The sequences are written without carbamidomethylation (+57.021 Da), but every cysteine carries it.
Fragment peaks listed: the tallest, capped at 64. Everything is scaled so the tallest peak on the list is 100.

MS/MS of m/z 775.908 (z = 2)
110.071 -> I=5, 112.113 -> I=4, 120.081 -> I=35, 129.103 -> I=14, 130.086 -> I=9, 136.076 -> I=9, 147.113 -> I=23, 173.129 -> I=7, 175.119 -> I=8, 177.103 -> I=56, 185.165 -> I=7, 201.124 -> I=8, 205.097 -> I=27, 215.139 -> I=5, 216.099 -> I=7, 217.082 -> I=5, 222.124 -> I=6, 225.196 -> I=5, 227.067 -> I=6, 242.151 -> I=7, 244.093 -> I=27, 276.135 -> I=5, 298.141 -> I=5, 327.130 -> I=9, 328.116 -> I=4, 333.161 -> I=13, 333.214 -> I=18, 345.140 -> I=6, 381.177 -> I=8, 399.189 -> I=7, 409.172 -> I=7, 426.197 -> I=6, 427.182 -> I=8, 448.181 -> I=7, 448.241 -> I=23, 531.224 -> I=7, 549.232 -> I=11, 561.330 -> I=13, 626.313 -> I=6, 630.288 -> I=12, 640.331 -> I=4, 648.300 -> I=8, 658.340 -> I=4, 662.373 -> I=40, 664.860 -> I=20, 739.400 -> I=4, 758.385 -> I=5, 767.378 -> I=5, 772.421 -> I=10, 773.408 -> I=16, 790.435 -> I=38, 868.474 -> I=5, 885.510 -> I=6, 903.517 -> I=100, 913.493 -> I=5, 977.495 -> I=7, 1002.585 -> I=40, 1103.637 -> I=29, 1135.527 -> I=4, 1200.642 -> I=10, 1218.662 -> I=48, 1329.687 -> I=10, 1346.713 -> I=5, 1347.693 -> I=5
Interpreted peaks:
147.113	y1 +K
333.214	y3 +SV
448.241	y4 +D
561.330	y5 +I
662.373	y6 +T
790.435	y7 +Q
903.517	y8 +L
1002.585	y9 +V
1103.637	y10 +T
1218.662	y11 +D
1346.713	y12 +Q
205.097	b2 +GF
448.181	b4 +QD
549.232	b5 +T
648.300	b6 +V
129.103	y1-18
130.086	y1-17
772.421	y7-18
773.408	y7-17
885.510	y8-18
1200.642	y11-18
1329.687	y12-17
664.860	y12-18^2+
531.224	b5-18
630.288	b6-18
177.103	a2
173.129	TV-28 internal
201.124	TV internal
215.139	TI internal
216.099	QD-28 internal
217.082	DT internal
242.151	LQ internal
244.093	QD internal
276.135	FQ internal
327.130	QDT-18 internal
345.140	QDT internal
120.081	imm F
Best candidate: GFQDTVLQTIDSVK
Confidence: near certain, 99%
Molecular formula: C68H111N17O24
Bonds covered: 11 of 13
Protein: Epoxide hydrolase (ephx5, A0A8M9QAE5)
Species: Danio rerio

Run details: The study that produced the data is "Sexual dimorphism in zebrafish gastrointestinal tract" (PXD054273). The sample was prepared from Danio rerio. The sample: material: gastrointestinal tract. The protein sample was treated with trypsin for digestion. The peptide ions were fragmented by HCD; the mass spectrometer was Q Exactive HF.